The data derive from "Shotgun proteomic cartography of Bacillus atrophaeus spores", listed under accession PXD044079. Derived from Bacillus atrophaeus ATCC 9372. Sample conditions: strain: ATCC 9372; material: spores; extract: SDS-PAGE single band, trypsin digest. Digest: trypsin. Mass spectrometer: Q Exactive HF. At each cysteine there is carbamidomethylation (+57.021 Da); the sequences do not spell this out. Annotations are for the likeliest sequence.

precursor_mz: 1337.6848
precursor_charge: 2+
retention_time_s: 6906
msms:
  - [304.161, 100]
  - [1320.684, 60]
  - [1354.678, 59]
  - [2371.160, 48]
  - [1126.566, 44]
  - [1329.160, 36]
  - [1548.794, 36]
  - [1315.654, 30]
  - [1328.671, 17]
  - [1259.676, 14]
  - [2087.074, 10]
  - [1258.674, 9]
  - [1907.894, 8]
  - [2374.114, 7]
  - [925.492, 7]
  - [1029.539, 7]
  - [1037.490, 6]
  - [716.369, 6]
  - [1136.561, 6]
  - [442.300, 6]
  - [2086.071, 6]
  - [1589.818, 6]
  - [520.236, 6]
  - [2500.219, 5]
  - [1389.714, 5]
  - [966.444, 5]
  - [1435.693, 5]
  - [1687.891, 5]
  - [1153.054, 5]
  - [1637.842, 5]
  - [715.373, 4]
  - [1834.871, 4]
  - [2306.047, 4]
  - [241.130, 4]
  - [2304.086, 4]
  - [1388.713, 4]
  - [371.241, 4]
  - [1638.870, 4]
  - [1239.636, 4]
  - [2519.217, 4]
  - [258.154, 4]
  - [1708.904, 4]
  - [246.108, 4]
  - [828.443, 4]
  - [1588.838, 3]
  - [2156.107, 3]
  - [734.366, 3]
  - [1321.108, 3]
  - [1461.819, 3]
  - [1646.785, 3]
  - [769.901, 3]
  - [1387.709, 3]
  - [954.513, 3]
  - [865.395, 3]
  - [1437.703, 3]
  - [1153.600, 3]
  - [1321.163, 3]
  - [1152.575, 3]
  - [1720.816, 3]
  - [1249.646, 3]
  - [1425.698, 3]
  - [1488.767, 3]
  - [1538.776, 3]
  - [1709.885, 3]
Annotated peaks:
| m/z | ion |
|---|---|
| 241.13 | b2-NH3 |
| 258.15 | b2 |
| 304.16 | y2 |
| 371.24 | b3 |
| 520.24 | y4 |
| 716.37 | y6-H2O |
| 734.37 | y6 |
| 769.90 | b14^2 |
| 865.40 | y7 |
| 954.51 | b8 |
| 966.44 | y8 |
| 1037.49 | y9 |
| 1126.57 | b10 |
| 1136.56 | y10 |
| 1152.58 | y21^2 |
| 1239.64 | b11 |
| 1249.65 | y11 |
| 1320.68 | y12 |
| 1328.67 | p-H2O^2 |
| 1329.16 | p-NH3^2 |
| 1354.68 | b12 |
| 1425.70 | b13 |
| 1435.69 | y13 |
| 1538.78 | b14 |
| 1548.79 | y14 |
| 1637.84 | b15 |
| 1646.79 | y15-NH3 |
| 1708.90 | b16 |
| 1720.82 | y16 |
| 1834.87 | y17 |
| 2304.09 | y21 |
| 2371.16 | b22 |
| 2500.22 | b23 |
Candidate sequences: {"TRIPMLQNGDIDAIVATMTITDER": 0.99}
Modifications: none | Formula: C112H192N32O39S2 | Precursor error: +3.2 ppm | Explained intensity: 73% | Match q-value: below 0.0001 | Order not shown by the fragments: T1-R2, P4-Q7, G9-D10, T19-I20, T21-D22